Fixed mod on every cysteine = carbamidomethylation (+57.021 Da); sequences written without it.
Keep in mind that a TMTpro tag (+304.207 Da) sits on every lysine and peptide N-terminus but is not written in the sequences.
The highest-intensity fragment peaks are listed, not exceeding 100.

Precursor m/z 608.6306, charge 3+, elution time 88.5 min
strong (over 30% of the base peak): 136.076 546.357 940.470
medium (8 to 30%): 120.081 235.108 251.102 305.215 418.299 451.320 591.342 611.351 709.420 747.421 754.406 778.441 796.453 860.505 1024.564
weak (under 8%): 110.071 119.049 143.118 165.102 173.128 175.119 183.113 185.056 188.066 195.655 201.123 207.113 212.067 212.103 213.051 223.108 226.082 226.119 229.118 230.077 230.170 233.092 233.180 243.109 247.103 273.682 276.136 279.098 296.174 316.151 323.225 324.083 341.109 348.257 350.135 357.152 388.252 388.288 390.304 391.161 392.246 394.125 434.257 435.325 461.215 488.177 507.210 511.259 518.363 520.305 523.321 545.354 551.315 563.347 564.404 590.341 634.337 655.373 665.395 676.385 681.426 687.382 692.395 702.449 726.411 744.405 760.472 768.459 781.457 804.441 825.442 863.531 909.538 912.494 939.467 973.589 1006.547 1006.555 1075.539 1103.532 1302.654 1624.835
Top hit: LQYSLDYDFQNN 0.99
PTMs: only the fixed ones
Calculated mass: 1822.8698 Da
Share of listed intensity explained: 56%
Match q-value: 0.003
Measured neutral mass: 1822.870 Da
Termini: one end was not made by the enzyme
Order not fixed by the main ion series: Y7-D8, F9-Q10
Ions assigned: 136.076 -> Imm-Y, 546.357 -> b2, 120.081 -> Imm-F, 418.299 -> b1, 709.420 -> b3, 778.441 -> b4-H2O, 796.453 -> b4, 251.102 -> internal YS, 305.215 -> cleaved tag, 1024.564 -> b6, 394.125 -> internal DYD, 279.098 -> internal DY, 230.077 -> y2-NH3, 247.103 -> y2, 173.128 -> internal SL-CO, 390.304 -> a1, 681.426 -> a3, 201.123 -> internal SL, 276.136 -> internal FQ, 1302.654 -> b8, 316.151 -> internal SLD, 518.363 -> a2, 233.092 -> internal YS-H2O, 229.118 -> internal LD, 909.538 -> b5, 768.459 -> a4, 357.152 -> y3-H2O, 391.161 -> internal DFQ, 507.210 -> internal LDYD, 692.395 -> b3-NH3, 183.113 -> internal SL-H2O, 243.109 -> internal QN, 223.108 -> internal YS-CO, 1006.555 -> b6-H2O

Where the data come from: Sample organism: Rattus norvegicus. Experimental condition: material: hippocampus; time: young adult (8 weeks old at start); tmt mix: ethanol gavage and water gavage rats; fraction: 22. Cleaved with trypsin. Source instrument: Q Exactive HF.